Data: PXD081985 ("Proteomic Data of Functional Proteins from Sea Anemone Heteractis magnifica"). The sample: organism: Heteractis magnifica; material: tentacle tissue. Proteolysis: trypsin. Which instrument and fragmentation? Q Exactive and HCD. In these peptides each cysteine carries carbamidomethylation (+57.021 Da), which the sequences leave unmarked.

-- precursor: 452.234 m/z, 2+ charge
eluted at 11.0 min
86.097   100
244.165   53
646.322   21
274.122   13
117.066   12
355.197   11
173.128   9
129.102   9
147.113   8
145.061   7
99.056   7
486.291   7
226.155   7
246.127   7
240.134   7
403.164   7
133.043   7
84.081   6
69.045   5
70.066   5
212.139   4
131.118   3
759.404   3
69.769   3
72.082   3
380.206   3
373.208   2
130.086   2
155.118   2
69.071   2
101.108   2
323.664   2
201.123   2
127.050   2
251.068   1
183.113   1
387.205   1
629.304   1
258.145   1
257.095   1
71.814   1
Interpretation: GSICLEPK
Estimated probability: 0.99
Mods: only the fixed ones
Chemical formula: C38H66N10O13S
Monoisotopic mass: 902.4532 Da
Bond coverage: 6 of 7
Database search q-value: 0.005
Measured neutral mass: 902.453 Da
Order taken from the database: G1-S2
Peaks accounted for: Imm-L/I (86.097) | y2 (244.165) | y5 (646.322) | internal-IC (274.122) | a2 (117.066) | y3-H2O (355.197) | internal-SI-CO (173.128) | y1-H2O (129.102) | y1 (147.113) | b2 (145.061) | y4 (486.291) | y2-H2O (226.155) | internal-IC-CO (246.127) | b3-H2O (240.134) | internal-CLE (403.164) | Imm-C(cam) (133.043) | Imm-K-NH3 (84.081) | Imm-P (70.066) | y6 (759.404) | y6++ (380.206) | y3 (373.208) | y1-NH3 (130.086) | Imm-K (101.108) | y5++ (323.664) | internal-SI (201.123) | b2-H2O (127.050) | internal-SI-H2O (183.113) | internal-ICL (387.205) | b3 (258.145)